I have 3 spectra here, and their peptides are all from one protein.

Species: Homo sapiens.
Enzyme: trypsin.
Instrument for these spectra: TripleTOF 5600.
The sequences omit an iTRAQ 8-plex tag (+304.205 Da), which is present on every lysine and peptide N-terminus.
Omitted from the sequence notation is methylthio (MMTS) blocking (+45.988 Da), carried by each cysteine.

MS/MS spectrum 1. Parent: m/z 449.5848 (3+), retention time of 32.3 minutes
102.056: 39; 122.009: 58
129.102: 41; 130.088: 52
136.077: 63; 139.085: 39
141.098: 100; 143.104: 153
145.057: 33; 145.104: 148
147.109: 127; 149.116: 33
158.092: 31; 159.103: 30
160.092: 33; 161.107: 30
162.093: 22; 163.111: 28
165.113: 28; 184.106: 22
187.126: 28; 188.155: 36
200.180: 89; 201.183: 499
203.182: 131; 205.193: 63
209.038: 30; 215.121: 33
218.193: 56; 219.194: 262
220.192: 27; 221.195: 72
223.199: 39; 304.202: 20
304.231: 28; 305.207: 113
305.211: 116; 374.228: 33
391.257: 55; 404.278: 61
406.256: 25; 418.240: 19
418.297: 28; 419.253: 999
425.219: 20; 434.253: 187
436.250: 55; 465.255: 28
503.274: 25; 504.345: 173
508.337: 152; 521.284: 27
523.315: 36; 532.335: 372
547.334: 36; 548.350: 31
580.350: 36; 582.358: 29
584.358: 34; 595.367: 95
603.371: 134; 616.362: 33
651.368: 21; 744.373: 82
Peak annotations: 508.337: y2 +GK, 595.367: y3 +S, 419.253: b1 +N, 532.335: b2 +I, 603.371: b3 +A, 391.257: a1, 504.345: a2, 305.211: cleaved tag
Sequences that fit:
- NIACSGK, 0.95

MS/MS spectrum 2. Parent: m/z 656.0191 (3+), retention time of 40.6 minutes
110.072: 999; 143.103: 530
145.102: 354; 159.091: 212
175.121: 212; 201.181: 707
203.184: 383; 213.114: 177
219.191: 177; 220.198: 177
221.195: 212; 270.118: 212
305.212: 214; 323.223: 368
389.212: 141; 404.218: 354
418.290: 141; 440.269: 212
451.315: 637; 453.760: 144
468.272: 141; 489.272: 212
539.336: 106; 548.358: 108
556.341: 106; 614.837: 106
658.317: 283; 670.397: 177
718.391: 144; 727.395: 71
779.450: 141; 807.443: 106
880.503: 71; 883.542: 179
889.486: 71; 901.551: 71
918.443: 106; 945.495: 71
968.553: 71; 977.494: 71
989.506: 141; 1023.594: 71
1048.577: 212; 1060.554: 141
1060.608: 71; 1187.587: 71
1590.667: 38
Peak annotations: 175.121: y1 +R, 389.212: y3 +VD, 658.317: y6 +PGD, 989.506: y9 +ALF, 1060.554: y10 +A, 807.443: b4, 404.218: b4(2+), 453.760: b5(2+) +V, 489.272: b6(2+) +A, 1048.577: b7 +A, 779.450: a4, 110.072: imm. H, 305.212: cleaved tag
Sequences that fit:
- HLDHVAALFPGDVDR, 0.99

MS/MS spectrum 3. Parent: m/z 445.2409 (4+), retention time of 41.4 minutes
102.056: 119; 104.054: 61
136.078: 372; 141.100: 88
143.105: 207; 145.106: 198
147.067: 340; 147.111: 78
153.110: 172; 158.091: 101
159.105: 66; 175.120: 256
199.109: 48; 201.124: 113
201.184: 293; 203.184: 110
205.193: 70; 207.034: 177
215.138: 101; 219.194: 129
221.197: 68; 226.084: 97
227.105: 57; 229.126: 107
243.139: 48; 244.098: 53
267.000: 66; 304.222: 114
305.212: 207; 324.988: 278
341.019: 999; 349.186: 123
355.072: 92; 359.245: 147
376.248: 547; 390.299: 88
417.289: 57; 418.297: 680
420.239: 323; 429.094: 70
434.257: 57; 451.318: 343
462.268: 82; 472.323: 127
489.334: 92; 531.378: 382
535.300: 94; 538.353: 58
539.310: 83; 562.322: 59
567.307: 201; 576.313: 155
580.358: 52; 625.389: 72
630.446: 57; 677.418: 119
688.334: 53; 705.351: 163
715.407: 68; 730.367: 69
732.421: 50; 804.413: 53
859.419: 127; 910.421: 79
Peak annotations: 451.318: y1 +K, 580.358: y2 +E, 677.418: y3 +P, 420.239: b1 +D, 567.307: b2 +F, 730.367: b3 +Y, 859.419: b4 +E, 539.310: a2, 102.056: imm. E, 136.078: imm. Y, 305.212: cleaved tag
Sequences that fit:
- DFYELEPEK, 0.99

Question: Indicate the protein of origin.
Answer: Glycogen phosphorylase, brain form (PYGB, P11216).

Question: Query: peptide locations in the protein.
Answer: HLDHVAALFPGDVDR (411-425), DFYELEPEK (471-479), NIACSGK (805-811).

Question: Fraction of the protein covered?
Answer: The peptides include 31 of the 843 residues of the protein (4%).